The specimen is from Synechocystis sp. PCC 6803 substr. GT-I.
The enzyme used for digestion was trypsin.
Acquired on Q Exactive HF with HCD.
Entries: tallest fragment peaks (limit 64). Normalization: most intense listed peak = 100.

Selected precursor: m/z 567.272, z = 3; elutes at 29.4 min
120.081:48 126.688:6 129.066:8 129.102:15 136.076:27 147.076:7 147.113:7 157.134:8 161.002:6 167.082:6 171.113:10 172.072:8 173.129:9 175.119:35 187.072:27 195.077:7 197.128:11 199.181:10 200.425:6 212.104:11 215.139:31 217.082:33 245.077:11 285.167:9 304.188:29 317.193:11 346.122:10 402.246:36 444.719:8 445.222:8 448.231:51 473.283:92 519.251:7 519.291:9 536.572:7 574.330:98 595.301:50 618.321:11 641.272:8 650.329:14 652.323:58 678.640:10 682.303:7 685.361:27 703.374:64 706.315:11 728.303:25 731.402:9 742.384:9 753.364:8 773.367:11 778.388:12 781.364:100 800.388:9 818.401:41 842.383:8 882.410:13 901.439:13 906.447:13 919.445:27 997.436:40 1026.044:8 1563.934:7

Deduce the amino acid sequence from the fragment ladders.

Charge 3+ and m/z 567.272 put the neutral mass of the precursor at 1698.794 Da.

From a start of water plus a proton (19.018), the y ions read from the C-terminal end:
y1 175.119: +156.101 = R
y3 402.246: +227.127 = a gap, perhaps A + R, or L/I + N, or Q + V
y4 473.283: +71.037 = A
y5 574.330: +101.047 = T
y6 703.374: +129.044 = E
y7 818.401: +115.027 = D
y8 919.445: +101.044 = T
Mass difference, last y ion to MH+: 780.36 = a stretch of undetermined residues

b series, N-terminal residue first, counted from a proton (1.007):
b2 285.167: +284.160 = a gap, perhaps Q + R
b3 448.231: +163.064 = Y
b4 595.301: +147.070 = F
b5 652.323: +57.022 = G
b6 781.364: +129.041 = E
b7 882.410: +101.046 = T
b8 997.436: +115.026 = D

So far the sequence reads <284.160>YFGETDETA<227.127>R, with masses in place of the unread parts.

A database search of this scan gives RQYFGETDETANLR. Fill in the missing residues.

284.160: RQ, 284.160 by calculation
227.127: NL, 227.127 by calculation
Its calculated mass is 1698.796 Da, and the precursor gives 1698.794.

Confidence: very high, 99%
Assignments: 175.119 (y1) | 402.246 (y3) | 473.283 (y4) | 574.330 (y5) | 703.374 (y6) | 818.401 (y7) | 919.445 (y8) | 285.167 (b2) | 448.231 (b3) | 595.301 (b4) | 652.323 (b5) | 781.364 (b6) | 882.410 (b7) | 997.436 (b8) | 685.361 (y6-H2O) | 800.388 (y7-H2O) | 901.439 (y8-H2O) | 641.272 (b11-NH3^2) | 753.364 (a6) | 187.072 (internal GE) | 217.082 (internal TD) | 245.077 (internal DE) | 346.122 (internal ETD) | 120.081 (imm F) | 136.076 (imm Y)